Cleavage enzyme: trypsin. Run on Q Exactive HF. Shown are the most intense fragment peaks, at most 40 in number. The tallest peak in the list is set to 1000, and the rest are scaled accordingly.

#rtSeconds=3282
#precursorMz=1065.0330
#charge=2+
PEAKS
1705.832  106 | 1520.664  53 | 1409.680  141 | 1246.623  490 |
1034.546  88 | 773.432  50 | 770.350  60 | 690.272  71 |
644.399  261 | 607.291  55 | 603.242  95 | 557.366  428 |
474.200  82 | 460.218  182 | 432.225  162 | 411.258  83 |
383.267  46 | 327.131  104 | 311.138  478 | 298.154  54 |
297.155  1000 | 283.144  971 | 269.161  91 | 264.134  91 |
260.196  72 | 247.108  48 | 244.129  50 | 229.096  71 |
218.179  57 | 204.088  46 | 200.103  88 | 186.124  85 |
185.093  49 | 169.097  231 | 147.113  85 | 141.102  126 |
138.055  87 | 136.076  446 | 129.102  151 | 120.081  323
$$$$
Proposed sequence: FYIPAQYPDNFESPSLIK
Estimated confidence: 99%
Also possible: nothing close
Calculated monoisotopic mass: 2128.0517 Da
Explained intensity: 85%
Backbone bonds with an ion: 10 of 17
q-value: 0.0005
Ions assigned:
| m/z | ion |
|---|---|
| 120.08 | imm(F) |
| 129.10 | y1-H2O |
| 136.08 | imm(Y) |
| 141.10 | internal PA-CO |
| 147.11 | y1 |
| 169.10 | internal PA |
| 185.09 | internal SP |
| 200.10 | internal AQ |
| 260.20 | y2 |
| 283.14 | a2 |
| 297.16 | internal PAQ |
| 311.14 | b2 |
| 327.13 | internal PDN |
| 411.26 | internal PSLI |
| 460.22 | internal PAQY |
| 474.20 | internal PDNF |
| 557.37 | y5 |
| 603.24 | internal PDNFE |
| 644.40 | y6 |
| 690.27 | internal PDNFES |
| 773.43 | y7 |
| 1034.55 | y9 |
| 1246.62 | y11 |
| 1409.68 | y12 |
| 1705.83 | y15 |